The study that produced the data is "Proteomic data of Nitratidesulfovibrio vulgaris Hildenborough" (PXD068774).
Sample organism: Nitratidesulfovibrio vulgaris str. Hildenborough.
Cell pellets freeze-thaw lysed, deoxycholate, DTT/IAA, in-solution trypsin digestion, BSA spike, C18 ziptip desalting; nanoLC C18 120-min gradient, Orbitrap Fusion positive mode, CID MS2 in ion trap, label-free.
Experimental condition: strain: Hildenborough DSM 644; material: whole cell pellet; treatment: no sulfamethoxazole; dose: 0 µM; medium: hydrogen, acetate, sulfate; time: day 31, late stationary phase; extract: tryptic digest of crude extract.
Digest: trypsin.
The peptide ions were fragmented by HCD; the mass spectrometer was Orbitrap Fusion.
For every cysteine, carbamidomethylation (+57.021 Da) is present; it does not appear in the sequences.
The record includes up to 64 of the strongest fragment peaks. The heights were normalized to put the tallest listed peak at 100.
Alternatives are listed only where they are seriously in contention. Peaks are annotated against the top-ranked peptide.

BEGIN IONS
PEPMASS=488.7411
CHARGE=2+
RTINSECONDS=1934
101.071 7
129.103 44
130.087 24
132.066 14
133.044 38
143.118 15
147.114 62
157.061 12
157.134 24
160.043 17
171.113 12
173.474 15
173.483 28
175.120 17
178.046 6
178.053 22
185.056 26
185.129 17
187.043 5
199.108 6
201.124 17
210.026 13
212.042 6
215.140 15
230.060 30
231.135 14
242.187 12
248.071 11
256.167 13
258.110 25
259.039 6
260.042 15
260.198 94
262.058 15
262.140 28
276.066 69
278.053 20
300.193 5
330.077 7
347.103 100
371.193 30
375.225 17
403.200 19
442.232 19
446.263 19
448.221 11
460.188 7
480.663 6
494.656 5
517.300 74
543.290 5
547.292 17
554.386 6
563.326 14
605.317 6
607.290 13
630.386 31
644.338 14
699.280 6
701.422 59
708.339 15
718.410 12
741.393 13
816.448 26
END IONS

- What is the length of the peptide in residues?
  It has 9 residues.

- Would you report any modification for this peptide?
  Negative.

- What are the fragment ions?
  129.103: y1-H2O, 130.087: y1-NH3, 133.044: a1, 147.114: y1, 157.134: internal-AI-CO, 185.129: internal-AI, 242.187: y2-H2O, 248.071: a2, 256.167: internal-AIA, 258.110: internal-AAD, 260.198: y2, 276.066: b2, 347.103: b3, 371.193: internal-DAIA, 375.225: y3, 446.263: y4, 460.188: b4, 517.300: y5, 630.386: y6, 699.280: b7-H2O, 701.422: y7, 816.448: y8

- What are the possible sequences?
  CDAIAADIK
Conf.: 0.99
Lower-ranked matches: none

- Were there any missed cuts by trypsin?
  The peptide contains none.